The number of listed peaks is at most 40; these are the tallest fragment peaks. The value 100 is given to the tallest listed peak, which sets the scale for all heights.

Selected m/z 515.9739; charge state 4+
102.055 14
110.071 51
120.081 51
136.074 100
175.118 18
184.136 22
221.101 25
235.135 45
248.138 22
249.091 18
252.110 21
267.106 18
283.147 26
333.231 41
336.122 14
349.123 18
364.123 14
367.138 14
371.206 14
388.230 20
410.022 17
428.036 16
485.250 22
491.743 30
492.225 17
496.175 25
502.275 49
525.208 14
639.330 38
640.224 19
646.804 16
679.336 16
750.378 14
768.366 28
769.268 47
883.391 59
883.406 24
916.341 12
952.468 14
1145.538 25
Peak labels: Imm-E 102.055, Imm-H 110.071, Imm-F 120.081, Imm-Y 136.074, y1 175.118, HN internal 252.110, EH internal 267.106, HND internal 367.138, y3-NH3 371.206, y3 388.230, y4-NH3 485.250, y8 2+ 491.743, EHND internal 496.175, y4 502.275, b5 525.208, y5 639.330, b6 640.224, y10 2+ 646.804, y6-H2O 750.378, y6 768.366, b7 769.268, y7 883.406, b8 916.341, y9 1145.538
Match: GSEHNDEFYVDEHNNVR (99%)
Theoretical neutral mass: 2059.8620 Da
Matched intensity: 64%
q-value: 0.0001
Neutral mass: 2059.866 Da
Order taken from the database: G1-N5, N15-V16

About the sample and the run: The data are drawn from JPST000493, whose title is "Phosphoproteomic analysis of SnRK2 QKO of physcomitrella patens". The protease here was trypsin. MS instrument: TripleTOF 5600.